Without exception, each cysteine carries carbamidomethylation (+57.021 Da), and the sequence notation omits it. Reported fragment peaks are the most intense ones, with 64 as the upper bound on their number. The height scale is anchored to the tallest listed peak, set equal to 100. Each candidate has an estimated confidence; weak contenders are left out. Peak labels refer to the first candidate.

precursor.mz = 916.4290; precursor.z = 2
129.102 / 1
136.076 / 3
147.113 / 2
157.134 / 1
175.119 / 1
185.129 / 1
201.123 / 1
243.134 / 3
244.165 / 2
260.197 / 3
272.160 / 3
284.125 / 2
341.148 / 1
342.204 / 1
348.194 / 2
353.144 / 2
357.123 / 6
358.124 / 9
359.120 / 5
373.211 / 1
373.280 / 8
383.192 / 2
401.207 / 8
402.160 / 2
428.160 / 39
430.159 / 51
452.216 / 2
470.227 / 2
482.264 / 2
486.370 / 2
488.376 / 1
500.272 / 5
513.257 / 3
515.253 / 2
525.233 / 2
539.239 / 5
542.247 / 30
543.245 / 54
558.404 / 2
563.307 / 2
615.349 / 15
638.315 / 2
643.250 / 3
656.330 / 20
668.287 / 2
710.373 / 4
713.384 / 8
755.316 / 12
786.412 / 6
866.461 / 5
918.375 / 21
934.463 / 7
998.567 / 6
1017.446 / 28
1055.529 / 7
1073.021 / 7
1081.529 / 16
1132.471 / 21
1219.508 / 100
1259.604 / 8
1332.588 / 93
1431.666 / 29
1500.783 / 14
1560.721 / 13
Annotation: 175.12 = y1 | 539.24 = y4 | 668.29 = y5 | 755.32 = y6 | 918.38 = y7 | 1017.45 = y8 | 1132.47 = y9 | 1219.51 = y10 | 1332.59 = y11 | 1431.67 = y12 | 1560.72 = y13 | 272.16 = b3 | 401.21 = b4 | 500.27 = b5 | 383.19 = b4-H2O | 482.26 = b5-H2O | 244.17 = a3 | 373.21 = a4 | 157.13 = int AL-CO | 185.13 = int AL | 201.12 = int IS | 243.13 = int LE | 342.20 = int LEV | 136.08 = imm Y
Interpretation: SALEVISDVYSECGFR
How sure: high, 99%
Molecular formula: C79H122N20O28S
Theoretical neutral mass: 1830.8458 Da
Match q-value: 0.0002
Source protein: Uncharacterized protein (PPAR00522_LOCUS6959, A0A7S0UVS8)
Precursor neutral mass: 1830.843 Da

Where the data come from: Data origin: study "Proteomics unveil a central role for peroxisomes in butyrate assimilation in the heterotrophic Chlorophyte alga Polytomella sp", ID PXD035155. The sample under study is from Polytomella sp. SAG 198.80. Proteins were cut into peptides with trypsin. Instrument | Q Exactive HF.